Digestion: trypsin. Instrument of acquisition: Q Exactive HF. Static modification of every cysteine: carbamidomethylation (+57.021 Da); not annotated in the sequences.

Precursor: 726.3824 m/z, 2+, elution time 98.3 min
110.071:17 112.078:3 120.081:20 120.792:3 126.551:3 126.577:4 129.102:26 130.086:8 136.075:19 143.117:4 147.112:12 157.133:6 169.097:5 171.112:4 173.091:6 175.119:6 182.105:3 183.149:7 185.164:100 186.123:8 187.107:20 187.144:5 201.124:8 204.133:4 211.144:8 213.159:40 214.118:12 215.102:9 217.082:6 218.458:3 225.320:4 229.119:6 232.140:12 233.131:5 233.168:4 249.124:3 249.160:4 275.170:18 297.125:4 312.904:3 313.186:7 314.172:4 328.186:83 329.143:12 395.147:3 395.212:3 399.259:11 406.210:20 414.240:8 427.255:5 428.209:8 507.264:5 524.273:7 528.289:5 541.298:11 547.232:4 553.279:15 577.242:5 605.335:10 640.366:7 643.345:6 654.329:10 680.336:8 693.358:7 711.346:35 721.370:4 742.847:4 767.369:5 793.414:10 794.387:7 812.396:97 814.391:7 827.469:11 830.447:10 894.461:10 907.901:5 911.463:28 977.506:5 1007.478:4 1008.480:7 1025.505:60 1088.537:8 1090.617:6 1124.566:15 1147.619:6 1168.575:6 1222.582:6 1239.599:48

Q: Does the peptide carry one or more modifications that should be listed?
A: No.

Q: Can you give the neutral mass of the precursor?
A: From (m/z − 1.00728) × 2 we get 1450.750 Da.

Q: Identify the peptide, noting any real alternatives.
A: VIDVNVTGTFMGAK [0.98]

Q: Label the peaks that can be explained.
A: {"147.112": "y1+", "275.170": "y3+", "406.210": "y4+", "553.279": "y5+", "654.329": "y6+", "711.346": "y7+", "812.396": "y8+", "911.463": "y9+", "1025.505": "y10+", "1124.566": "y11+", "1239.599": "y12+", "213.159": "b2+", "328.186": "b3+", "427.255": "b4+", "541.298": "b5+", "640.366": "b6+", "129.102": "y1-H2O+", "130.086": "y1-NH3+", "201.124": "y2-NH3+", "794.387": "y8-H2O+", "1008.480": "y10-NH3+", "1222.582": "y12-NH3+", "524.273": "b5-NH3+", "185.164": "a2+", "399.259": "a4+", "186.123": "internal VN-CO", "187.107": "internal DV-CO", "214.118": "internal VN", "215.102": "internal DV", "229.119": "internal ID", "249.124": "internal TF", "313.186": "internal VNV", "329.143": "internal DVN", "428.209": "internal DVNV", "120.081": "Imm-F"}